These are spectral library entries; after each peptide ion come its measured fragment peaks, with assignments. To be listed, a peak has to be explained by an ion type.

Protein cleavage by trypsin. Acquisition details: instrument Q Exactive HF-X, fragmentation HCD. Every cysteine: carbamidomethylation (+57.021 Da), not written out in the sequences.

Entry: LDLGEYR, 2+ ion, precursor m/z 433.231
102.057 64 immonium E
136.078 210 immonium Y
158.094 75 y1-NH3
175.121 284 y1
201.126 490 a2
229.121 453 b2
319.173 48 y5^2+
321.160 96 y2-NH3
338.186 416 y2
381.219 49 b4-H2O
467.230 93 y3
524.253 784 y4
637.339 999 y5
734.357 90 y6-H2O
752.367 743 y6
Match confidence: highly likely

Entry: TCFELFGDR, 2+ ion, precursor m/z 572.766
120.083 453 immonium F
175.121 223 y1
234.095 205 a2
262.089 507 b2
347.171 153 y3
494.243 312 y4
736.368 529 y6
883.441 999 y7
Match confidence: almost certain